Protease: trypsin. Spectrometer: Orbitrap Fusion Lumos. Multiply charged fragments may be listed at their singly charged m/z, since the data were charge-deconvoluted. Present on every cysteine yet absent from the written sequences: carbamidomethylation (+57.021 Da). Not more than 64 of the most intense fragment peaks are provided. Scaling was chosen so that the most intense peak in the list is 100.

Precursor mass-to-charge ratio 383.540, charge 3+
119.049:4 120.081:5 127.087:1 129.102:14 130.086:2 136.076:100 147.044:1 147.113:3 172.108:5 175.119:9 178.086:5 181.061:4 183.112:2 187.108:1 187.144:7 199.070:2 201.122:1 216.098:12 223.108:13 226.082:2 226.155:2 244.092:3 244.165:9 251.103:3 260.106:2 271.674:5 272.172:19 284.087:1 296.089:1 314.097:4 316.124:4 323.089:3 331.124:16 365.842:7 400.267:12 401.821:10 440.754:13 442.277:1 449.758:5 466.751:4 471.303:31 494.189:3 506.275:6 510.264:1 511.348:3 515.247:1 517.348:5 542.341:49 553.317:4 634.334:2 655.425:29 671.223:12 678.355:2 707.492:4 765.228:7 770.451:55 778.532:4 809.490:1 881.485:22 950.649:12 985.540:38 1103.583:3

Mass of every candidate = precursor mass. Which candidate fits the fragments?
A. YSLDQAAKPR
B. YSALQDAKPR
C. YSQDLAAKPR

Best fit: C

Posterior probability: 99%
What each peak is: 136.076 immonium Y | 175.119 y1+ | 216.098 internal SQ | 223.108 a2+ | 226.155 internal KP | 244.092 internal QD | 251.103 b2+ | 271.674 y5++ | 272.172 y2+ | 331.124 internal SQD | 400.267 y3+ | 440.754 y8-H2O++ | 449.758 y8++ | 471.303 y4+ | 494.189 b4+ | 542.341 y5+ | 655.425 y6+ | 770.451 y7+ | 881.485 y8-NH3+ | 985.540 y9+